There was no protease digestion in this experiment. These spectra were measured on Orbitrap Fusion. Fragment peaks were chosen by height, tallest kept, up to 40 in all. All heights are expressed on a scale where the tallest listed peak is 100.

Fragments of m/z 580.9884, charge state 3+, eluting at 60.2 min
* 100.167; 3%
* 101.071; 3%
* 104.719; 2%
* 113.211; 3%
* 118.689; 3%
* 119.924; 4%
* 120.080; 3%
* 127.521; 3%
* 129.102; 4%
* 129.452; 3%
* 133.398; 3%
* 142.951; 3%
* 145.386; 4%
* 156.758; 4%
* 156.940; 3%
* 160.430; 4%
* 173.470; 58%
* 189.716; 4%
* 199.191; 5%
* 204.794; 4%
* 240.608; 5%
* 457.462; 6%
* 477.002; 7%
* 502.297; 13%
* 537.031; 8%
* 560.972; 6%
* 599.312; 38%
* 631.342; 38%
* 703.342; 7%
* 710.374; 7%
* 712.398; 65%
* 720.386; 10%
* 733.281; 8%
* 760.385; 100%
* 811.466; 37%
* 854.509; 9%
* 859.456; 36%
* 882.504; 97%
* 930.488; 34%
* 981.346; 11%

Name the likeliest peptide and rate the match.
VVREDLVAVEEIRDV (0.99)

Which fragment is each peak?
502.30  y4
631.34  y5
760.39  y6
859.46  y7
930.49  y8
599.31  b5
712.40  b6
811.47  b7
882.50  b8
854.51  a8

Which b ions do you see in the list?
b5, b6, b7 and b8.